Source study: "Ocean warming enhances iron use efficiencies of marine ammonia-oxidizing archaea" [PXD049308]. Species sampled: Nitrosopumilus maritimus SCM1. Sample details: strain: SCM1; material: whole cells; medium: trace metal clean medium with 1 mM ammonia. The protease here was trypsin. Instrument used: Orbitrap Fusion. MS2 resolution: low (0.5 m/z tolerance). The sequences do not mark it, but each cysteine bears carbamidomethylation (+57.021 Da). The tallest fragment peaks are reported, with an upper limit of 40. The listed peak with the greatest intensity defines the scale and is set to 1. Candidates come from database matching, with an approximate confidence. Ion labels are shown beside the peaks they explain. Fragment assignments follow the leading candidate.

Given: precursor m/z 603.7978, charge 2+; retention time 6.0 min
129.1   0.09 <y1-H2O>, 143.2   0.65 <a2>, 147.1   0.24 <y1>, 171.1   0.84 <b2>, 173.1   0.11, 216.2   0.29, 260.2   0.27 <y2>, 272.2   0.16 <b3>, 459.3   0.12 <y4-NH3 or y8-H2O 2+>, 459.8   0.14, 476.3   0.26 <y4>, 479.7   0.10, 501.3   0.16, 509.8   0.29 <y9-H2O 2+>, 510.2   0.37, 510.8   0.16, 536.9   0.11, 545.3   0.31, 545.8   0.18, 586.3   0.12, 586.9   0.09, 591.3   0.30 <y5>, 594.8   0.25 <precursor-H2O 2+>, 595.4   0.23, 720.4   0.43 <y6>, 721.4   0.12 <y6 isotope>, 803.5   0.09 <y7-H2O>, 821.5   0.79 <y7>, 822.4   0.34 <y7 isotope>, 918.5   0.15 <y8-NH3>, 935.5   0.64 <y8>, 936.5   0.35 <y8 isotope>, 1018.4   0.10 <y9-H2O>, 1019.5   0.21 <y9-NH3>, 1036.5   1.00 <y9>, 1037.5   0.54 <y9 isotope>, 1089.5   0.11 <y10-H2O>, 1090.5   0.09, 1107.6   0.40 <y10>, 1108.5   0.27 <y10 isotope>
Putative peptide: VATNTEDSEIK
How sure: 99%
Elemental formula: C49H83N13O22 | Calculated mass: 1205.5776 Da | Intensity explained: 78% | Taxon: Nitrosopumilus maritimus | Measured neutral mass: 1205.581 Da